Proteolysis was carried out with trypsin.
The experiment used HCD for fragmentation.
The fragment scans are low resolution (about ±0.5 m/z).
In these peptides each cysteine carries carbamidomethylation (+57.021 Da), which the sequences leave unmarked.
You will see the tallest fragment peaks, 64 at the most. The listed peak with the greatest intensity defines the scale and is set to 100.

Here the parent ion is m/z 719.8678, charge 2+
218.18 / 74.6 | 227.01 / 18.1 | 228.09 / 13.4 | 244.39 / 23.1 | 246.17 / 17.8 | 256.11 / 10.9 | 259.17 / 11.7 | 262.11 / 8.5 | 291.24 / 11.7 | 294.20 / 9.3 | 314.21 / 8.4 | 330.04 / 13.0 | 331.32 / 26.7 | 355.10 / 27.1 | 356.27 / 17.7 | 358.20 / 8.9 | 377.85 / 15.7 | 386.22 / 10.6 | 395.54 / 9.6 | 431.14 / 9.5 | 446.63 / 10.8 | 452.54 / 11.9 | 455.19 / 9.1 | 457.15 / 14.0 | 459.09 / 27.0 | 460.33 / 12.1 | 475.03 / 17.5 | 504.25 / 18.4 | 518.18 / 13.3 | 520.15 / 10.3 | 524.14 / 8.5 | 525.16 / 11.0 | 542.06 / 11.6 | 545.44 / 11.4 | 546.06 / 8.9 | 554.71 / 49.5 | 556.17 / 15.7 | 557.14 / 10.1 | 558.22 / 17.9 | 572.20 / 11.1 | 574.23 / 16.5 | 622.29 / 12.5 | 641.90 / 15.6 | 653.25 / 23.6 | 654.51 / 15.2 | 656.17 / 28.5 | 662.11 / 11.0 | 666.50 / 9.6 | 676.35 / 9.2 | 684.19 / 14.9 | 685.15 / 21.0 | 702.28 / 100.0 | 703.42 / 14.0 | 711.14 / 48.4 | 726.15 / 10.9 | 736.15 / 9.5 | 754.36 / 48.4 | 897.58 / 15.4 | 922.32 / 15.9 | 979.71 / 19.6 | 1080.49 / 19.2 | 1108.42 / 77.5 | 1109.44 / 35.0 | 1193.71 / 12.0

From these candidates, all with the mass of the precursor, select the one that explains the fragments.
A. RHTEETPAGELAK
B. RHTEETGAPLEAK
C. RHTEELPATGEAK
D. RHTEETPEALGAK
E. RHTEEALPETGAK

The answer is A, RHTEETPAGELAK. Series b and y, matched ions: 15 for A, 13 for B, 7 for C, 10 for D and 7 for E.

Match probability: 0.99
Fragment ions:
b10	1108.42
y2	218.18
b10++	554.71
p-H2O++	711.14
b6	754.36
b10 M+1	1109.44
y3	331.32
b5	653.25
b8	922.32
y12++	641.90
b2	294.20
b4	524.14
y3-NH3	314.21